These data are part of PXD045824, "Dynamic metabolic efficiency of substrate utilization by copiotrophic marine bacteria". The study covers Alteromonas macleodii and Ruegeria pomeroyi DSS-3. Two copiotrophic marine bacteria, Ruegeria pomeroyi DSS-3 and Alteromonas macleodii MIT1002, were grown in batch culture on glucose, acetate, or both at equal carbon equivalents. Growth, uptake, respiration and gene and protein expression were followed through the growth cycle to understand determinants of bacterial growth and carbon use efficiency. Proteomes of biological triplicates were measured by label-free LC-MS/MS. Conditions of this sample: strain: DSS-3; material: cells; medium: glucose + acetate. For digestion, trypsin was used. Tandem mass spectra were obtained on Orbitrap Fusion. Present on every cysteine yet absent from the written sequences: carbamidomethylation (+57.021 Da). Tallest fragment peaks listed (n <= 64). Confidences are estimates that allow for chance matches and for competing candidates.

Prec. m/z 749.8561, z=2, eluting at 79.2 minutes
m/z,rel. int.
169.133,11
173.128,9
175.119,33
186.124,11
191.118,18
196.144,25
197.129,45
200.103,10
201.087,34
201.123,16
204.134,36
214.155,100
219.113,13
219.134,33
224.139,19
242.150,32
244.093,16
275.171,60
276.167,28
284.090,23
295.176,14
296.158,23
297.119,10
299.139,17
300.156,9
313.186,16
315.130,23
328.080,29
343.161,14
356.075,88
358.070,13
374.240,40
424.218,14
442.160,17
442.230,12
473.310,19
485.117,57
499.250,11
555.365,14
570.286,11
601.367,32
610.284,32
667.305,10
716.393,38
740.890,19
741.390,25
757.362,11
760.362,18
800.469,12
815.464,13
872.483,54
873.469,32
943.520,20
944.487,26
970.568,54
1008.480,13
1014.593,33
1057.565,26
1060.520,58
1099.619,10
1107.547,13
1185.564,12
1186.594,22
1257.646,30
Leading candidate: YYDLALSANPDTR
Probability: 90%
Lower-ranked matches: nothing close
Molecular formula: C66H99N17O23
Bond coverage: 5 of 12
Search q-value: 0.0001
Protein: Cellulose-binding domain protein (SPO0844, Q5LV58)
Residues: 98-110
Measured neutral mass: 1497.698 Da
Fragment matches: y1 (175.119); y2 (276.167); a2 (299.139); b3 (442.160); y7 (760.362); y9 (944.487); y10 (1057.565)
Probably co-isolated: QIAENAGVDGAVVAGK, 2+, precursor 749.89. Ions: y2 (204.134); b2 (242.150); y3 (275.171); b3 (313.186); y4 (374.240); b4 (442.230); y5 (473.310); y7 (601.367); y8 (716.393); y9 (815.464); y10 (872.483); y11 (943.520); y14 (1257.646)